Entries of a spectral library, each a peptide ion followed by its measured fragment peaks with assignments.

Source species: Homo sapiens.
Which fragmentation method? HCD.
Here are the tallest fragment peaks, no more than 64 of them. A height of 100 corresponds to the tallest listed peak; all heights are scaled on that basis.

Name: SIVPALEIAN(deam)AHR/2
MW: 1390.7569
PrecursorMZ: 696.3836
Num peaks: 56
120.08 3
127.09 1
129.10 1
141.10 7 int PA-CO
169.10 18 int PA
173.13 29 a(2)+
175.12 6 y(1)+
185.13 1 int AL
201.12 55 b(2)+
243.13 1 int LE
255.17 3
267.11 1
274.12 1
282.18 10 b(3)-H2O+
300.19 7 b(3)+
312.18 3 y(2)+
383.21 16 y(3)+
405.21 3
411.22 16 int PALE
460.27 1
462.75 6 y(8)++
468.28 1 b(5)+
477.25 1
498.24 8 y(4)+
524.31 5 int PALEI
537.79 3 y(10)-H2O++
546.79 66 y(10)++
547.21 1
569.28 24 y(5)+
596.33 10 y(11)++
622.78 1
623.36 1
671.34 2
672.35 4
673.89 1
682.36 27 y(6)+
686.88 1
710.37 2
799.43 1
800.44 3
801.44 3
811.40 35 y(7)+
907.48 1
913.52 1
914.52 3
918.47 1
919.47 1
924.48 26 y(8)+
936.48 1
984.55 2
985.56 4
995.52 18 y(9)+
1074.57 1 y(10)-H2O+
1075.56 4 y(10)-NH3+
1092.58 100 y(10)+
1191.64 6 y(11)+
Confidence in the match: very strong, 99%

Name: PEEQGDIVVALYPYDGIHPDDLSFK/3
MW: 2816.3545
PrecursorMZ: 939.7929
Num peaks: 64
101.07 17 imm(Q)
102.06 17 imm(E)
110.07 47 imm(H)
115.09 10
120.08 63 imm(F)
129.07 9
129.10 68 y(1)-H2O+
130.07 10
130.09 17 y(1)-NH3+
133.04 9
136.08 100 imm(Y)
143.12 9 int VA-CO
147.11 28 y(1)+
155.08 18
157.13 12 int AL-CO
159.09 13
169.13 9
171.11 9 int VA
173.13 10 int LS-CO
175.12 29
183.11 9 int LS-H2O
183.15 18
185.13 15 int AL
187.14 9
197.13 13
199.11 25 a(2)+
201.12 16 int LS
204.13 9
211.14 9
215.14 16
226.12 11
227.10 40 b(2)+
229.12 10 int DI
233.13 10
240.10 8 int EQ-H2O
240.13 11
258.11 9 int EQ
284.12 10
284.16 8
284.20 10 int VAL
286.14 9 int GDI
294.18 12 y(2)+
356.14 22 b(3)+
376.15 8 int PYD
381.21 9 y(3)+
414.27 29
416.27 12
434.71 11
484.20 10 b(4)+
501.18 11
518.26 8
572.22 13
656.25 32 b(6)+
683.32 15
751.33 9 b(7)-H2O+
752.36 20 y(13)++
769.33 26 b(7)+
821.40 53 y(7)+
868.40 33 b(8)+
958.46 15 y(8)+
967.47 12 b(9)+
1038.50 9 b(10)+
1128.56 12 y(10)+
1503.70 18 y(13)+
Confidence in the match: very strong, 99%

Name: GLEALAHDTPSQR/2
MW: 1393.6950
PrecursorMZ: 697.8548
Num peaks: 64
110.07 16 imm(H)
129.07 8
143.12 8 a(2)+
171.11 10 b(2)+
175.12 22 y(1)+
198.09 5 int SQ-H2O
209.11 7 int AH
215.11 4
216.10 11 int SQ
228.14 4
244.09 4
253.09 10 int HD
299.14 4
300.16 6 b(3)+
352.17 8 y(6)++
357.14 5
371.19 7 b(4)+
377.62 4
411.70 4 y(7)-H2O++
420.16 5
420.70 20 y(7)++
428.18 4
456.22 6 y(8)++
470.24 6 y(4)-NH3+
484.69 4
487.26 35 y(4)+
489.68 4
492.24 5
498.69 24
525.20 4
534.20 17
544.29 33
548.28 5 y(10)++
568.17 9
570.30 7 y(5)-H2O+
571.29 4 y(5)-NH3+
576.75 8
588.31 78 y(5)+
590.74 10
606.29 6
620.27 4
626.27 7
654.96 4
655.31 7
680.80 5
685.33 8 y(6)-H2O+
685.80 4
686.32 12 y(6)-NH3+
694.80 5
703.34 100 y(6)+
741.33 4
752.32 5
752.80 4
816.43 5
840.40 30 y(7)+
843.36 5
852.37 6
865.87 4
911.44 29 y(8)+
947.46 4
1024.52 10 y(9)+
1095.55 7 y(10)+
1119.51 4
1251.52 5
Confidence in the match: very strong, 99%

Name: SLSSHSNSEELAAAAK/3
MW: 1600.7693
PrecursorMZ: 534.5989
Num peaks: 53
110.07 4 imm(H)
123.25 1
128.11 3
129.10 4 y(1)-H2O+
130.09 2 y(1)-NH3+
131.12 2
136.08 2
140.85 1
147.11 4 y(1)+
164.92 1
173.13 100 a(2)+
173.14 3
189.09 2
201.12 28 b(2)+
201.49 2
202.08 2 int SN
205.02 1
214.12 2 int AAA
218.15 8 y(2)+
221.08 7
225.10 2 int SH
225.12 3
239.10 3
242.15 4
281.05 10
285.15 2
289.19 9 y(3)+
299.06 18
308.97 2
312.13 2 int SSH
360.23 10 y(4)+
367.20 2
415.04 3
431.26 31 y(5)+
503.11 2
513.21 3
521.97 2
544.35 25 y(6)+
614.80 2
655.38 4 y(7)-H2O+
673.39 23 y(7)+
692.82 3 b(14)++
697.40 9
701.33 9 y(14)++
713.34 3
800.37 4
802.44 4 y(8)+
826.45 7
868.41 3
974.00 2
1058.44 4 b(10)+
1091.55 4
1244.18 3
Confidence in the match: very strong, 99%